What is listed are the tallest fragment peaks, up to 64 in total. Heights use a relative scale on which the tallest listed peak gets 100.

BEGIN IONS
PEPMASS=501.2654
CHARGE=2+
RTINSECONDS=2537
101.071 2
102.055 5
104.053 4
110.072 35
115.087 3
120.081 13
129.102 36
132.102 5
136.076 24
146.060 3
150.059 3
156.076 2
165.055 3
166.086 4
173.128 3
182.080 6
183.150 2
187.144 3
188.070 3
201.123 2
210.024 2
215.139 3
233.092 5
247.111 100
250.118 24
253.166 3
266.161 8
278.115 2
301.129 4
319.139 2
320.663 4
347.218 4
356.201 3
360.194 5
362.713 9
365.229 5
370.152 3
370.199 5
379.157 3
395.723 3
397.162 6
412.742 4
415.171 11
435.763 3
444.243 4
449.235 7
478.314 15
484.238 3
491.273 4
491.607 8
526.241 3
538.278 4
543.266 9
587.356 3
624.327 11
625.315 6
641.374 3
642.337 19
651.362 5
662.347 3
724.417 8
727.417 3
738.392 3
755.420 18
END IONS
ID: NYHKVLPM - 99%
PTMs: none | Monoisotopic mass: 1000.5164 Da | Intensity explained: 65% | Bond coverage: 7 of 7 | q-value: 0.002 | Protein: Ornithine aminotransferase, mitochondrial (OAT, P04181) | Species: Homo sapiens | Order not shown by the fragments: none
Annotation: 104.053 is imm. M, 110.072 is imm. H, 136.076 is imm. Y, 150.059 is y1+, 247.111 is y2+, 250.118 is a2+, 266.161 is internal HK, 278.115 is b2+, 301.129 is internal YH, 360.194 is y3+, 362.713 is y6++, 365.229 is internal HKV, 397.162 is b3-H2O+, 415.171 is b3+, 444.243 is y7++, 478.314 is internal HKVL, 526.241 is b4-NH3+, 543.266 is b4+, 587.356 is y5+, 624.327 is b5-H2O+, 625.315 is b5-NH3+, 642.337 is b5+, 724.417 is y6+, 738.392 is b6-NH3+, 755.420 is b6+

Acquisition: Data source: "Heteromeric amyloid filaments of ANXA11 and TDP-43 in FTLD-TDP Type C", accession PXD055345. The sample derives from Homo sapiens. Conditions of this sample: material: prefrontal cortex, sarkosyl-insoluble filament extract; clinical group: FTLD-TDP type C; extract: sarkosyl-insoluble, chymotrypsin digest; fraction: 4. The peptides come from proteins digested with chymotrypsin. MS2 spectra: HCD, acquired on Q Exactive Plus.